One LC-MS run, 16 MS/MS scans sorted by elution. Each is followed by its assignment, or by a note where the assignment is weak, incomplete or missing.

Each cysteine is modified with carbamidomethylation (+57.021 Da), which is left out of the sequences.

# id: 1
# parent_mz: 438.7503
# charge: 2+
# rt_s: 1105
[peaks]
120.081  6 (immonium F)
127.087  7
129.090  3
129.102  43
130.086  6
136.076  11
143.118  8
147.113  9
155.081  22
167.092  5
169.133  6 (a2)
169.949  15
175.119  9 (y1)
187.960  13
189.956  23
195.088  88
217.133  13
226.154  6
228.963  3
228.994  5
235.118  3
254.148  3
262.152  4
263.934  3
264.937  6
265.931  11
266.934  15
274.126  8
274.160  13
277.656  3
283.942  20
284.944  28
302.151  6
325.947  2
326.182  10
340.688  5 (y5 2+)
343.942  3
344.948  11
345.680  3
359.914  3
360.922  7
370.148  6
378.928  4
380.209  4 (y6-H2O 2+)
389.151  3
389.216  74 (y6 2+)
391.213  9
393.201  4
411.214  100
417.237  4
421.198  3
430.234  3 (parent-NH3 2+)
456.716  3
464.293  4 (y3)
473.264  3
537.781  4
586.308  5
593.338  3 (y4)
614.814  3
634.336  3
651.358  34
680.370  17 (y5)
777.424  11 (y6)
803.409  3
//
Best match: VPSEK(+14.02)FR (85%) or none of these (15%)

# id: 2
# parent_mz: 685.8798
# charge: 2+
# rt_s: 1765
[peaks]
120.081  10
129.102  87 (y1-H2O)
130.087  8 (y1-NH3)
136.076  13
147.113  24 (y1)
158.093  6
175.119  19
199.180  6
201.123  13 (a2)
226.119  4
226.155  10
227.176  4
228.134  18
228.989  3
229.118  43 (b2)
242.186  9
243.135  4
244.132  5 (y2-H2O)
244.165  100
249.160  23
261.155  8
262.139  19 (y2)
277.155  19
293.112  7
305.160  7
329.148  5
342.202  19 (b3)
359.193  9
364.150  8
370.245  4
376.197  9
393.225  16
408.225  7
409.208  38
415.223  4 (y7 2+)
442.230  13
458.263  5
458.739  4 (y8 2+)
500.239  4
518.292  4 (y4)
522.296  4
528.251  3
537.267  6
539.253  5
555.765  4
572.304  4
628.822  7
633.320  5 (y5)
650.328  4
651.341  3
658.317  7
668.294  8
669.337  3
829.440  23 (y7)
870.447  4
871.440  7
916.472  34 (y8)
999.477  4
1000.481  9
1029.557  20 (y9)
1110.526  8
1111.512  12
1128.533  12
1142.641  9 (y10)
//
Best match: VEIISPVN(+0.98)QKDK (95%)

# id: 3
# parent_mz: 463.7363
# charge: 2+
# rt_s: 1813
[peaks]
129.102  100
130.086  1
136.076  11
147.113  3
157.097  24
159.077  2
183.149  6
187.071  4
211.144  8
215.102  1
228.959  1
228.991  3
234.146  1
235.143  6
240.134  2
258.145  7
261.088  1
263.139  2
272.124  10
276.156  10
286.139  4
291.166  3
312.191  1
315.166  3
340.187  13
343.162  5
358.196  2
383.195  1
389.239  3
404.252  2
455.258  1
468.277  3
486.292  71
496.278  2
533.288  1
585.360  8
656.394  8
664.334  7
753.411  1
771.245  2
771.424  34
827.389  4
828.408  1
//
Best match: not identified

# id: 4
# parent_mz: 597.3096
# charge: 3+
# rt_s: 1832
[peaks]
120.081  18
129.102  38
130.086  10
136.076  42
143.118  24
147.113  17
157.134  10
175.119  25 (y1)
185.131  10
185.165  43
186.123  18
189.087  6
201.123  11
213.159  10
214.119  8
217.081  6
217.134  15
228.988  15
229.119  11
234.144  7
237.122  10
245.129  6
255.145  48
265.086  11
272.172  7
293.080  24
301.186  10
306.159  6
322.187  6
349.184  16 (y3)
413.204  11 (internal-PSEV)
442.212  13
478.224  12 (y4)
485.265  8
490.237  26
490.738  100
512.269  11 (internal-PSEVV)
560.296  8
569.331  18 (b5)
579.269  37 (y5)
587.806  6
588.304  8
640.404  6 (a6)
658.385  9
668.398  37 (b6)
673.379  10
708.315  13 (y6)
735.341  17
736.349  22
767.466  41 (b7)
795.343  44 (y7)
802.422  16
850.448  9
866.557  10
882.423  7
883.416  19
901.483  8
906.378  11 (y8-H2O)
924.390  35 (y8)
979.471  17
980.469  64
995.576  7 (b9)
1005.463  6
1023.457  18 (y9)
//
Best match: LK(+14.02)PSEVVVESETESSR (65%) or LKPSE(+14.02)VVVESETESSR (20%) or none of these (15%)

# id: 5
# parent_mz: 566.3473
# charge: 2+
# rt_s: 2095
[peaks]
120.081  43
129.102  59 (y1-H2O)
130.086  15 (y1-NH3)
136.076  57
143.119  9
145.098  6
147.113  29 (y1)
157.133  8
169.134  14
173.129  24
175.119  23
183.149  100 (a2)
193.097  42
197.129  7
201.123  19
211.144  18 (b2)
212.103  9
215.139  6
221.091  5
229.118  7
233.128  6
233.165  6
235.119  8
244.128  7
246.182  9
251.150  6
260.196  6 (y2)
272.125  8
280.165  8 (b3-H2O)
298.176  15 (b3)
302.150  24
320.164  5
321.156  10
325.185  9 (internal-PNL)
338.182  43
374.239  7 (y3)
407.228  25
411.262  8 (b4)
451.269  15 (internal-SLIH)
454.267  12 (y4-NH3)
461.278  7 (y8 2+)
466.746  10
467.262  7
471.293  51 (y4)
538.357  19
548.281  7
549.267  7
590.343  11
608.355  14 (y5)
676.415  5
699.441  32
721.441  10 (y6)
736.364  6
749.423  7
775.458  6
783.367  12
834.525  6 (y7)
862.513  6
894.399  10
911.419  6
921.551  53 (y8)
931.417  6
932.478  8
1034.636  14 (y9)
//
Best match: PISLIHPNLK (99%)

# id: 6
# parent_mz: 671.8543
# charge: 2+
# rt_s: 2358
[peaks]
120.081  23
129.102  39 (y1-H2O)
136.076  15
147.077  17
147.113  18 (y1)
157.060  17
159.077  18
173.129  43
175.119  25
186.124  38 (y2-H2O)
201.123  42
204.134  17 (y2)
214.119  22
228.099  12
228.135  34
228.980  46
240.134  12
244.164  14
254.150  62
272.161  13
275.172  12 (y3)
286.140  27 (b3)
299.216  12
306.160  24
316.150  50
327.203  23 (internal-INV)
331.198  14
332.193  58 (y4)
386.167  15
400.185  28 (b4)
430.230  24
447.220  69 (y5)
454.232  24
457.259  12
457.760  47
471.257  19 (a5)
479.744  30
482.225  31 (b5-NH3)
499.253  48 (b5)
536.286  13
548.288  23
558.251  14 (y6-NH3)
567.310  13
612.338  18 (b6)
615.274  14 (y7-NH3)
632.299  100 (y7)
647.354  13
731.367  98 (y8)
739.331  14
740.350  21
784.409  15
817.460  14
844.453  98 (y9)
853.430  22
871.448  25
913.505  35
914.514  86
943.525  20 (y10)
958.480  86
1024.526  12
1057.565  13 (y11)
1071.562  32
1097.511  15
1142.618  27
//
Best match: GDINVIVGQN(+0.98)GAGK (99%)

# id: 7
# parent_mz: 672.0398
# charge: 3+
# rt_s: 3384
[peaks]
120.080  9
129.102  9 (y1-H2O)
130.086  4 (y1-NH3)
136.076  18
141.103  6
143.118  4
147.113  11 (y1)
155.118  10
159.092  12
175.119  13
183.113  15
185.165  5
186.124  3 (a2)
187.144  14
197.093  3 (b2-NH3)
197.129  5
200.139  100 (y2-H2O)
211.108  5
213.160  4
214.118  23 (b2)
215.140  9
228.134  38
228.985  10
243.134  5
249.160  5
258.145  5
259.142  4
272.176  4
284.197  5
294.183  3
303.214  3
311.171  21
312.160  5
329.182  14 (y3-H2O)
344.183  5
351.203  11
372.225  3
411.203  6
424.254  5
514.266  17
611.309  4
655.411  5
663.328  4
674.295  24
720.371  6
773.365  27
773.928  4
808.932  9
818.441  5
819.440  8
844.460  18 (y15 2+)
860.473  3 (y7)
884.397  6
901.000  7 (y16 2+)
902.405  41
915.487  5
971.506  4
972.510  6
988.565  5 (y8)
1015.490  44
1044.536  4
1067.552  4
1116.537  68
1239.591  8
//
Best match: VNIAADSELIKEIEK(+14.02)EAK (20%) or VNIAADSELIKE(+14.02)IEKEAK (5%) or VNIAADSELIKEIE(+14.02)KEAK (5%) or none of these (70%)

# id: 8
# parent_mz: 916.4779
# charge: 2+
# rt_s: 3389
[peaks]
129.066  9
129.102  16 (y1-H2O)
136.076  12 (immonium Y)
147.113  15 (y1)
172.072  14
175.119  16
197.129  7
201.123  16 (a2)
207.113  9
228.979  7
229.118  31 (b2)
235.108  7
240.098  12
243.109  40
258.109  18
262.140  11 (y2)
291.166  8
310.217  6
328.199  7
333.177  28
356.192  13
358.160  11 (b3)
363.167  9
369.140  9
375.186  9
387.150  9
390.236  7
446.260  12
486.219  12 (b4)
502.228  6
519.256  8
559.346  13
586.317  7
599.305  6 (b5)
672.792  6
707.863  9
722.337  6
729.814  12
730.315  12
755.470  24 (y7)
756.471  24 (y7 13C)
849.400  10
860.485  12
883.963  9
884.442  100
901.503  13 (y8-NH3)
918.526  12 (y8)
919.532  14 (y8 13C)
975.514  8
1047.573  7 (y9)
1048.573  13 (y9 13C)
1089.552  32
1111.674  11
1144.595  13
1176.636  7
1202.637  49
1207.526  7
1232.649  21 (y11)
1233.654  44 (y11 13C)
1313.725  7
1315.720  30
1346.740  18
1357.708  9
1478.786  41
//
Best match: VEEQLGQEYPILIGDK picked at isotope +1 (98%)

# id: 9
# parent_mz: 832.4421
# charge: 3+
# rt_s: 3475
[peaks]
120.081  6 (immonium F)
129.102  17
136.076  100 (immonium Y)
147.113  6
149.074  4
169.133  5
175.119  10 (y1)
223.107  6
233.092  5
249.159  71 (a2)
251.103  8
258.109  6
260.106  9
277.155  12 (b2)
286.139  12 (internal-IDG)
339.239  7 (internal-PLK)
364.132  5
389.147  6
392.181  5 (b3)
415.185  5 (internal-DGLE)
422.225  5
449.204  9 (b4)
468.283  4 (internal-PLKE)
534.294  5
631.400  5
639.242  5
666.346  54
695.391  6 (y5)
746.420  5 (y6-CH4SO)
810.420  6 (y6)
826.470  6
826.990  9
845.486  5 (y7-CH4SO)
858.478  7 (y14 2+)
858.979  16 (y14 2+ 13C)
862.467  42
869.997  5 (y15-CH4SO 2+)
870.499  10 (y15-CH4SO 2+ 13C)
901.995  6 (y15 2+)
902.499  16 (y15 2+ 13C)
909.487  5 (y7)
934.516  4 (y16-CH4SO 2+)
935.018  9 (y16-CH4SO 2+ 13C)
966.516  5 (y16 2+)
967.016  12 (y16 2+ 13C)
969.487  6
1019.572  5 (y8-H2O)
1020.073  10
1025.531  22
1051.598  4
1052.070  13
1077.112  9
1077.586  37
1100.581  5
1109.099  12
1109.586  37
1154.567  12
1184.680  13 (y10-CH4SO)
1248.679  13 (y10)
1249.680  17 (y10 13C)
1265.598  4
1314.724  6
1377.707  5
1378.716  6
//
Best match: YIDGLESPLKEPNKVDM(+15.99)IIFR picked at isotope +2 (90%) or YIDGLESPLKEPN(+0.98)KVDM(+15.99)IIFR picked at isotope +1 (5%)

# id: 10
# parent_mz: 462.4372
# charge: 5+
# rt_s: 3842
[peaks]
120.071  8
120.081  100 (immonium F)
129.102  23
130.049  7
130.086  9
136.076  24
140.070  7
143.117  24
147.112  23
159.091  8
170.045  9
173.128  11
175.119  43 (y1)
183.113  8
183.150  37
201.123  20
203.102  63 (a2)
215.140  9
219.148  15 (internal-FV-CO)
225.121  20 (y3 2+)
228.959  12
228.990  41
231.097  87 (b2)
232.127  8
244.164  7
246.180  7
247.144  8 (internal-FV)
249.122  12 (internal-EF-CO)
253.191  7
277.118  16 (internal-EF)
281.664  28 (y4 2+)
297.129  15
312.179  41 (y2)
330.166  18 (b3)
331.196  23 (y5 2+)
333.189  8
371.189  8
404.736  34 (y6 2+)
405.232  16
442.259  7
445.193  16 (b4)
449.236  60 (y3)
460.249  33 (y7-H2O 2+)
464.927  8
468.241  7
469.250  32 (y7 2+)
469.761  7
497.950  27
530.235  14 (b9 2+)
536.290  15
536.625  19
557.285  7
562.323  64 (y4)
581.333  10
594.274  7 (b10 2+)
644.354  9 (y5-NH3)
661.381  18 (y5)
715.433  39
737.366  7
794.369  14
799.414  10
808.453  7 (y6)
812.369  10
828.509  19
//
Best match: TEVDE(+14.02)EEAK(+14.02)QALEFVLHHR (15%) or TEVDEE(+14.02)EAK(+14.02)QALEFVLHHR (15%) or TEVDEEE(+14.02)AK(+14.02)QALEFVLHHR (15%) or TEVD(+14.02)EEEAK(+14.02)QALEFVLHHR (5%) or none of these (50%)

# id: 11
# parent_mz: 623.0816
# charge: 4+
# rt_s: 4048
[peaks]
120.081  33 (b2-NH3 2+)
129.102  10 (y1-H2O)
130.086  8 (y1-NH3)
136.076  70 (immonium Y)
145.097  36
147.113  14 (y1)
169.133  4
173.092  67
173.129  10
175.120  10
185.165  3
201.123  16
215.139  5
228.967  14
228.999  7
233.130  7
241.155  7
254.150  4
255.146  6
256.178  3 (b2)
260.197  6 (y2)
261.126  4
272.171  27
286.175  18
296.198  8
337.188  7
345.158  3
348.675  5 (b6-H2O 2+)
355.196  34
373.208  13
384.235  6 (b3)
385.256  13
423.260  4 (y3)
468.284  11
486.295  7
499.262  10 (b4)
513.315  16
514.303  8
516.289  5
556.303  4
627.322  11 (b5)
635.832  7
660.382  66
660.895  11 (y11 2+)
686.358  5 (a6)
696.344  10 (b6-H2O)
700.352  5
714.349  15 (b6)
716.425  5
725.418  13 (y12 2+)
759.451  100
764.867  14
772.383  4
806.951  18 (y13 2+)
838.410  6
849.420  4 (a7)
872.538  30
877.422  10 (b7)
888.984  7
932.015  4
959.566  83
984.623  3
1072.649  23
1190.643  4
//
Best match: RVQDQSYYESLQK(+14.02)VISQYIK (75%) or none of these (25%)

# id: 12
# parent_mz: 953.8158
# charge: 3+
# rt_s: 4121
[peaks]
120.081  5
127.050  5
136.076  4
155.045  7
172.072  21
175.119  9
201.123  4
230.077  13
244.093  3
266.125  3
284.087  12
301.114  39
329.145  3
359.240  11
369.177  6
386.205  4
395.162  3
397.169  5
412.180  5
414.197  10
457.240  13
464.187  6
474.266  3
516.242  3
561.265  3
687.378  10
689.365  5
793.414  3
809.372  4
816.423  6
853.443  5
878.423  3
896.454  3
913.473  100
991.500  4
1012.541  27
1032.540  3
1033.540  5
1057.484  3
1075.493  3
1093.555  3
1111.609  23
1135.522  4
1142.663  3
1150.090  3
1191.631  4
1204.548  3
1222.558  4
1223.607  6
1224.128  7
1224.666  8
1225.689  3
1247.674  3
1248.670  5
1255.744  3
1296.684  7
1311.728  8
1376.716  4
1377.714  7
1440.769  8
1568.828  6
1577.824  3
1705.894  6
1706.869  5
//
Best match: unknown

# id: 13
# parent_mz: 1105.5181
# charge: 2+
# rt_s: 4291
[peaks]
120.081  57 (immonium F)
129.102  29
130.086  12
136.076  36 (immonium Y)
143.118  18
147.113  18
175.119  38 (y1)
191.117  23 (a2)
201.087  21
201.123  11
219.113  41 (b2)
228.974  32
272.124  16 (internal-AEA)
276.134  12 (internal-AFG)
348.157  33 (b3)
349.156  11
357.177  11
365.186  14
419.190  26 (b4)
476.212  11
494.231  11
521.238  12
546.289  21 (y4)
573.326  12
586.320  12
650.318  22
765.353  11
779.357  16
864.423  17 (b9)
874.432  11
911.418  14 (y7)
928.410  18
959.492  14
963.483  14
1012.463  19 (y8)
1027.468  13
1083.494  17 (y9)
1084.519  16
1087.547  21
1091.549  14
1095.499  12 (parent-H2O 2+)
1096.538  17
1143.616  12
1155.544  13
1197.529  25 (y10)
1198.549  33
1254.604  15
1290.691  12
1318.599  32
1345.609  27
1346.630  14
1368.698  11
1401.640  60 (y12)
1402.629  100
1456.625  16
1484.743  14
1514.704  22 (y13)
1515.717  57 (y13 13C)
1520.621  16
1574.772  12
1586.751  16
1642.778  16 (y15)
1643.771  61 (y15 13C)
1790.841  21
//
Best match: FAEAFGALGFNATSYDEIER picked at isotope +2 (95%)

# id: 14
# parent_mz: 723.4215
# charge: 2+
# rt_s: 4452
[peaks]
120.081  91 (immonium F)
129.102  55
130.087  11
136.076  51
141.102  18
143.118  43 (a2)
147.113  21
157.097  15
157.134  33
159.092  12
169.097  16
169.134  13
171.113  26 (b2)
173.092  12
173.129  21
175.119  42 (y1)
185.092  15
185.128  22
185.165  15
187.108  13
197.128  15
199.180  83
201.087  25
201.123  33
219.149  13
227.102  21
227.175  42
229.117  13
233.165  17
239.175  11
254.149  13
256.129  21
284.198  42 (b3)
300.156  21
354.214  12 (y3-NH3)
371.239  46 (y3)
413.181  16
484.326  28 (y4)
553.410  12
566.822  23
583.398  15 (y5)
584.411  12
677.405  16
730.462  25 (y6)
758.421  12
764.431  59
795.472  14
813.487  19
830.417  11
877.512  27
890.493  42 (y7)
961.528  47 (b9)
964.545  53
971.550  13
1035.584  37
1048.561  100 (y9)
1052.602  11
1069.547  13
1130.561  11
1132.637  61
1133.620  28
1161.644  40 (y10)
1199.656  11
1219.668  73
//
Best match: LGILSACFVLPVR picked at isotope +1 (99%)

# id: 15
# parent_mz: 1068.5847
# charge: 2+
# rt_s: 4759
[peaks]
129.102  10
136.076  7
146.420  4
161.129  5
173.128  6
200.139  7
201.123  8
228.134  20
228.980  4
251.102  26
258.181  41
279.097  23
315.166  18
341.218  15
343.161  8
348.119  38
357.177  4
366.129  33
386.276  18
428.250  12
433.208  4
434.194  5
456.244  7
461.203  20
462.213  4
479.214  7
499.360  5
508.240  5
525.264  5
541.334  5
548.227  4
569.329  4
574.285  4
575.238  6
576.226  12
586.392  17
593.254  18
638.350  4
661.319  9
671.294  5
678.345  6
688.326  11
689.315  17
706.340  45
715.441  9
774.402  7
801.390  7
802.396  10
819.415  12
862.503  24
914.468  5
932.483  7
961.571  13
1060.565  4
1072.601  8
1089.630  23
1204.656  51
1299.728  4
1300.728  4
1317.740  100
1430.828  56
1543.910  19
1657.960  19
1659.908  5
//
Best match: no confident match

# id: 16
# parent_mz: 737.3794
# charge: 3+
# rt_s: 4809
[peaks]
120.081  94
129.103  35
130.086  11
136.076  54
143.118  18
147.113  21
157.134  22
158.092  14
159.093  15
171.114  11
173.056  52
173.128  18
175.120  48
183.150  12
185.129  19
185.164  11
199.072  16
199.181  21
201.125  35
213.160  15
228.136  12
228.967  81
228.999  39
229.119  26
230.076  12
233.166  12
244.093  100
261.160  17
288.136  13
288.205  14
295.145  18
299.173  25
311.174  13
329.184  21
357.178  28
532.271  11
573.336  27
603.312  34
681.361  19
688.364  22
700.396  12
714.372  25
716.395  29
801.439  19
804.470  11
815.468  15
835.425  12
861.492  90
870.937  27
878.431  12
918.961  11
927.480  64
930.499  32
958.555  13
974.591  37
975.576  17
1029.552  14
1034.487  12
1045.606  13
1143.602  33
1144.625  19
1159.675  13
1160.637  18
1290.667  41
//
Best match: no confident match

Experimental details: Sample details: organism: Metallosphaera javensis and Candidatus Micrarchaeota ARM-1; material: whole cells; treatment: co-culture with symbiont ARM-1. Digestion enzyme: trypsin. The instrument was Orbitrap Exploris 480, and the fragmentation method was HCD.